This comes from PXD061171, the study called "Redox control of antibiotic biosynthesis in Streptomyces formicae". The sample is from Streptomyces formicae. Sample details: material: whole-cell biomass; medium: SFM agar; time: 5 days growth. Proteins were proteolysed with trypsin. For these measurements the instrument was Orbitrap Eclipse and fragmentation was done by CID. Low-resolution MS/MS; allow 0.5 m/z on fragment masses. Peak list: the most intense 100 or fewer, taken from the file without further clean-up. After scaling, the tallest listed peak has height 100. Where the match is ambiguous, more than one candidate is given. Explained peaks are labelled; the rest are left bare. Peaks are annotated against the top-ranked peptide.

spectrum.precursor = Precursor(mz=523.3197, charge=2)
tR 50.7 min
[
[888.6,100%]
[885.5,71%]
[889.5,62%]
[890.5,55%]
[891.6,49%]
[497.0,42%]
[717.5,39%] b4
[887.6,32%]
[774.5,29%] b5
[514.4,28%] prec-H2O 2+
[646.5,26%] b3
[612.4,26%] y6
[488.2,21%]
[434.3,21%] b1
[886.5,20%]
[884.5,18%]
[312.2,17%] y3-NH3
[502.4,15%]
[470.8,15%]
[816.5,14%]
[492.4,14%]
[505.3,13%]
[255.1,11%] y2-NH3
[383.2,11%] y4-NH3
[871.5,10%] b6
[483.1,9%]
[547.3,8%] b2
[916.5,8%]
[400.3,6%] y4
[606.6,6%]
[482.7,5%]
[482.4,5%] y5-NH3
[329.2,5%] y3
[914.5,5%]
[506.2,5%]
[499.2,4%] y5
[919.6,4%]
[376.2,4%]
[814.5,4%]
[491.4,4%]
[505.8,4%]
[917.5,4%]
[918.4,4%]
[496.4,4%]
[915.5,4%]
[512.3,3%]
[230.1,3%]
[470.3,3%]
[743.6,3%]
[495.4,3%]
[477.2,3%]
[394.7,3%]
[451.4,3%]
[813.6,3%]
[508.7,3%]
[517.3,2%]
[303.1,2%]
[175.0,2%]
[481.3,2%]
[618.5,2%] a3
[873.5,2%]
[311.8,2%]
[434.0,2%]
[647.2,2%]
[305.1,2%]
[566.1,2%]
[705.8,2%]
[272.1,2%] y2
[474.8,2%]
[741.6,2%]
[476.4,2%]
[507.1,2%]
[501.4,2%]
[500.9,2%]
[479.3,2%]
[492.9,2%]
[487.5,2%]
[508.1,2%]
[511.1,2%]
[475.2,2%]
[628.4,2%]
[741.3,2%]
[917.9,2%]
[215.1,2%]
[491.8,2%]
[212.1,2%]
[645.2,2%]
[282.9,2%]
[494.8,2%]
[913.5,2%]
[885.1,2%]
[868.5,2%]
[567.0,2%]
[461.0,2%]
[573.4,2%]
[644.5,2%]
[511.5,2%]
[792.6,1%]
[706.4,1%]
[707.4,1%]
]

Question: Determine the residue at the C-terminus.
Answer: Arginine, symbol R.

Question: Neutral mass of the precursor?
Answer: The m/z less the proton mass (1.00728), all multiplied by 2, is 1044.625 Da.

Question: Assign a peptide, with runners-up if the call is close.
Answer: (tmtpro)-ELVAGPR
ID confidence: 99%

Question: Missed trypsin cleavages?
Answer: Count: 0.

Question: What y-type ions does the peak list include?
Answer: y2, y3, y4, y5 and y6.

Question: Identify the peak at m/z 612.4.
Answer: That peak, m/z 612.4, is y6: the last 6 residues (LVAGPR), charge 1+.